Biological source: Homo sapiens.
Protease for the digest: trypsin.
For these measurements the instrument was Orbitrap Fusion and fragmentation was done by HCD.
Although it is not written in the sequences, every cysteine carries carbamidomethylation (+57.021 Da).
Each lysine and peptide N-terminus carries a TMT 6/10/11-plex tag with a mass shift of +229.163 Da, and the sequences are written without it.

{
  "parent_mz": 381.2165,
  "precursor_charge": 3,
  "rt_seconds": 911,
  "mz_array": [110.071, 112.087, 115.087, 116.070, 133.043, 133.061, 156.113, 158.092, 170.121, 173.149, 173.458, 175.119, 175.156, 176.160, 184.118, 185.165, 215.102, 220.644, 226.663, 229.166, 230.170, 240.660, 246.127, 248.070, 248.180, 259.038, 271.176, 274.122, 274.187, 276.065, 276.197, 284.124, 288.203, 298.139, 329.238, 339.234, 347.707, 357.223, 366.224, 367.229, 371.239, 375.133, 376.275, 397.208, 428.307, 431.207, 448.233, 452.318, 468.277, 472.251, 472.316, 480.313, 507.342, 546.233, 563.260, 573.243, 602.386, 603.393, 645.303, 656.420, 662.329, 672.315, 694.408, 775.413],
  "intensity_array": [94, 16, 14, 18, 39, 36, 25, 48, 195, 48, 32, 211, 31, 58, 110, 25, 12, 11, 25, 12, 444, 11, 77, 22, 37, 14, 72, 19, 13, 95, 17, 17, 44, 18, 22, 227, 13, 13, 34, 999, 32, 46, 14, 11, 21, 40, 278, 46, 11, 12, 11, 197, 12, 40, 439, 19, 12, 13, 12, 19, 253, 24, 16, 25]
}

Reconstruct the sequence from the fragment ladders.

Precursor record: m/z 381.2165 | charge 3+ | neutral mass 1140.628 Da.

The y series is read from the C-terminus and starts from water plus a proton (19.018):
y1 175.119: +156.101 = R
y2 288.203: +113.084 = L/I
y3 448.233: +160.030 = C(+57.02)
y4 563.260: +115.027 = D
y5 662.329: +99.069 = V
y6 775.413: +113.084 = L/I
Delta (MH+ - last y): 366.22 = H with the terminal +229.16

b-ion series, N-terminus onward, starting at 1.007 (a proton):
b1 367.229: +366.222 = H with the terminal +229.16
b2 480.313: +113.084 = L/I
b4 694.408: +214.095 = a gap, perhaps D + V
Mass difference, last b ion to MH+ minus H2O: 429.22 = a gap (residues unknown)

With a calculated mass of 1140.628 Da, HIVDCIR is the matched peptide. The steps do not tell L from I, so the letters chosen there are not shown by the ladders.

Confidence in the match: 99%
Marked peaks:
Imm-H 110.071
Imm-R-NH3 112.087
Imm-C(cam) 133.043
y1-NH3 158.092
y1 175.119
b1(2+) 184.118
int(VD) 215.102
intact tag 230.170
b2(2+) 240.660
int(CI-CO) 246.127
int(DC-CO) 248.070
y2-NH3 271.176
int(CI) 274.122
int(DC) 276.065
y2 288.203
a1 339.234
b4(2+) 347.707
b1 367.229
int(VDC) 375.133
y3-NH3 431.207
y3 448.233
a2 452.318
b2 480.313
y4-NH3 546.233
y4 563.260
y5-NH3 645.303
y5 662.329
b4 694.408
y6 775.413